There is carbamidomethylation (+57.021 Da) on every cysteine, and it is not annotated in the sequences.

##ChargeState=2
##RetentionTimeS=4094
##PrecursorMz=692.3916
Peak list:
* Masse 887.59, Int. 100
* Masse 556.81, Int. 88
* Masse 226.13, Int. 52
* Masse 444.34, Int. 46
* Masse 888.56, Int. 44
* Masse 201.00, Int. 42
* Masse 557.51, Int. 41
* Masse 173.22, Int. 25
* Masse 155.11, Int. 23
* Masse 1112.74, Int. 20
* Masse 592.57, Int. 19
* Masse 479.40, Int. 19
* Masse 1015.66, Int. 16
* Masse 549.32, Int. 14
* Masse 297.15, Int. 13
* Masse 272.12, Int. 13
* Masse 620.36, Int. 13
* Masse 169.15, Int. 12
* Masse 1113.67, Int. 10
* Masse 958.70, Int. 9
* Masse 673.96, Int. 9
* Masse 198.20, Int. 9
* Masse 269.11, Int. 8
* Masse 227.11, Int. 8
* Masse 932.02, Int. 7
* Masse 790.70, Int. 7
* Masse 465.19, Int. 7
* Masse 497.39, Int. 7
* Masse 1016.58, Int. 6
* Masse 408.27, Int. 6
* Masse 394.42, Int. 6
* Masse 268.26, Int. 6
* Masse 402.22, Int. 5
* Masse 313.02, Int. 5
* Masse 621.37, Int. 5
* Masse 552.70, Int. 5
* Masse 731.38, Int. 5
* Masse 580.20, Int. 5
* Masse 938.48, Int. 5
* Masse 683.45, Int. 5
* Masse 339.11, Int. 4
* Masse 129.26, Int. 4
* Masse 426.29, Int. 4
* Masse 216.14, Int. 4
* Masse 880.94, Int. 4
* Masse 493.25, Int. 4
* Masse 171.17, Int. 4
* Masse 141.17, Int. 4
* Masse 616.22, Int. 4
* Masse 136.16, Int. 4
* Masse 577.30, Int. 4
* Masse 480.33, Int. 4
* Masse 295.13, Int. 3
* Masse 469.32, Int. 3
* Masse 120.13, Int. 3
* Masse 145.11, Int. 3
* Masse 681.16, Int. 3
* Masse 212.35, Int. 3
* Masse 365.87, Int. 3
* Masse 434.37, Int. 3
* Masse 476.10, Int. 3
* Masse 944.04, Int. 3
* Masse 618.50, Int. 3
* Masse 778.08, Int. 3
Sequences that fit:
1. SLAPGAPVAAFGGLR, probability 0.99
Chemical formula: C63H102N18O17
Monoisotopic mass: 1382.7670 Da
Mass error: +1.2 ppm
Matched intensity: 63%
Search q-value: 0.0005
Neutral mass: 1382.769 Da
Residues whose order the peaks leave open: S1-L2, P7-A9, G12-R15
What each peak is: 120.13 -> imm. F | 173.22 -> a(2) | 201.00 -> b(2) | 272.12 -> b(3) | 402.22 -> y(4) | 408.27 -> b(5)-H2O | 426.29 -> b(5) | 444.34 -> y(9)^2 | 469.32 -> a(6) | 479.40 -> b(6)-H2O | 480.33 -> b(6)-H2O+i | 497.39 -> b(6) | 549.32 -> y(5) | 556.81 -> y(12)^2 | 592.57 -> y(13)^2 | 620.36 -> y(6) | 621.37 -> y(6)+i | 683.45 -> p-H2O^2 | 887.59 -> y(9) | 888.56 -> y(9)+i | 958.70 -> y(10) | 1015.66 -> y(11) | 1016.58 -> y(11)+i | 1112.74 -> y(12) | 1113.67 -> y(12)+i

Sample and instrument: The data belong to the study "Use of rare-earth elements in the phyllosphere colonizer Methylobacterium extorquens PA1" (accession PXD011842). The sample was sourced from Methylorubrum extorquens PA1. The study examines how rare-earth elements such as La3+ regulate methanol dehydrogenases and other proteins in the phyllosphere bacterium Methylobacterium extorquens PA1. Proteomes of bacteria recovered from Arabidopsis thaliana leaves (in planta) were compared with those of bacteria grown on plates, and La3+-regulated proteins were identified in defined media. Conditions of this sample: strain: PA1; material: bacterial cells. The sample was digested using trypsin. Mass spectrometer: Orbitrap Fusion. Fragmentation method: HCD. The fragment scans are low resolution (about ±0.5 m/z).